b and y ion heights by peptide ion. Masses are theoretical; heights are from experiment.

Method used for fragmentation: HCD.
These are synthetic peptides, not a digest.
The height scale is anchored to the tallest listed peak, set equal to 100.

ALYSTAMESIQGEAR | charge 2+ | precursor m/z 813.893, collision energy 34
175.119; 33 "y1"
185.128; 27 "b2"
246.156; 23 "y2"
348.192; 12 "b3"
375.199; 4 "y3"
432.220; 24 "y4"
435.224; 4 "b4"
560.279; 32 "y5"
673.363; 19 "y6"
760.395; 61 "y7"
889.437; 70 "y8"
1020.478; 100 "y9"
1091.515; 84 "y10"
1192.563; 47 "y11"
1279.595; 67 "y12"
1442.658; 21 "y13"

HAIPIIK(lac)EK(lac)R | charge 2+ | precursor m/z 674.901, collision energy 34
175.119; 7 "y1"
209.103; 51 "b2"
322.187; 24 "b3"
375.235; 5 "y2"
504.278; 1 "y3"
514.311; 5 "y7^2"
532.324; 1 "b5"
570.853; 1 "y8^2"
704.394; 2 "y4"
817.478; 6 "y5"
930.562; 3 "y6"
1027.615; 100 "y7"
1140.699; 22 "y8"
1211.736; 10 "y9"

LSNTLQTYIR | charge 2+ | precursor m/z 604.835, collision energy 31
175.119; 87 "y1"
201.123; 27 "b2"
288.203; 57 "y2"
315.166; 1 "b3"
340.690; 5 "y5^2"
397.232; 6 "y6^2"
416.214; 9 "b4"
451.266; 10 "y3"
552.314; 30 "y4"
680.373; 100 "y5"
793.457; 44 "y6"
894.504; 12 "y7"
1008.547; 35 "y8"
1095.579; 35 "y9"

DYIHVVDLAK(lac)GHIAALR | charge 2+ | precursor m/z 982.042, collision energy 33
175.119; 12 "y1"
279.098; 13 "b2"
288.203; 3 "y2"
359.240; 4 "y3"
392.182; 3 "b3"
430.277; 9 "y4"
529.241; 59 "b4"
543.361; 5 "y5"
628.309; 34 "b5"
668.391; 2 "y12^2"
680.420; 7 "y6"
717.925; 3 "y13^2"
727.377; 9 "b6"
737.442; 22 "y7"
786.454; 26 "y14^2"
842.404; 15 "b7"
842.996; 3 "y15^2"
924.528; 3 "y16^2"
937.558; 19 "y8"
955.488; 5 "b8"
1008.595; 28 "y9"
1026.526; 6 "b9"
1121.679; 36 "y10"
1226.642; 4 "b10"
1236.706; 54 "y11"
1283.663; 3 "b11"
1335.774; 100 "y12"
1420.722; 3 "b12"
1434.843; 51 "y13"
1571.902; 16 "y14"

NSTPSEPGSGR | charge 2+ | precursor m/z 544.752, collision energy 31
175.119; 2 "y1"
202.082; 33 "b2"
232.140; 1 "y2"
237.127; 3 "y5^2"
301.648; 1 "y6^2"
303.130; 8 "b3"
319.172; 1 "y3"
345.164; 1 "y7^2"
376.194; 3 "y4"
393.691; 35 "y8^2"
400.183; 1 "b4"
444.215; 11 "y9^2"
473.247; 46 "y5"
487.215; 1 "b5"
602.289; 7 "y6"
616.257; 1 "b6"
689.321; 14 "y7"
713.310; 1 "b7"
786.374; 100 "y8"
857.364; 1 "b9"
887.422; 11 "y9"
974.454; 1 "y10"

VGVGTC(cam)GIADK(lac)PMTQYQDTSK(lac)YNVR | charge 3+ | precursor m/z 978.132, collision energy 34
157.097; 8 "b2"
175.119; 100 "y1"
274.187; 9 "y2"
388.230; 21 "y3"
551.294; 27 "y4"
751.410; 9 "y5"
838.442; 34 "y6"
939.489; 36 "y7"
1054.516; 55 "y8"
1182.575; 47 "y9"
1345.638; 45 "y10"
1574.745; 15 "y12"

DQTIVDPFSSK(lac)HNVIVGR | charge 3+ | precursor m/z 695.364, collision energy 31
175.119; 11 "y1"
232.140; 19 "y2"
244.093; 51 "b2"
331.209; 12 "y3"
345.140; 27 "b3"
397.735; 1 "y7^2"
444.293; 14 "y4"
458.225; 4 "b4"
497.793; 1 "y8^2"
541.309; 2 "y9^2"
557.293; 2 "b5"
584.825; 11 "y10^2"
645.814; 1 "b11^2"
657.404; 14 "y6"
658.359; 12 "y11^2"
672.320; 2 "b6"
706.886; 100 "y12^2"
764.399; 27 "y13^2"
771.365; 1 "b13^2"
794.463; 21 "y7"
813.934; 31 "y14^2"
870.476; 17 "y15^2"
916.441; 1 "b8"
920.999; 12 "y16^2"
955.486; 1 "b17^2"
994.579; 6 "y8"
1081.611; 10 "y9"
1168.643; 14 "y10"
1315.712; 3 "y11"
1412.765; 7 "y12"
1527.791; 3 "y13"
1626.860; 1 "y14"
1739.944; 1 "y15"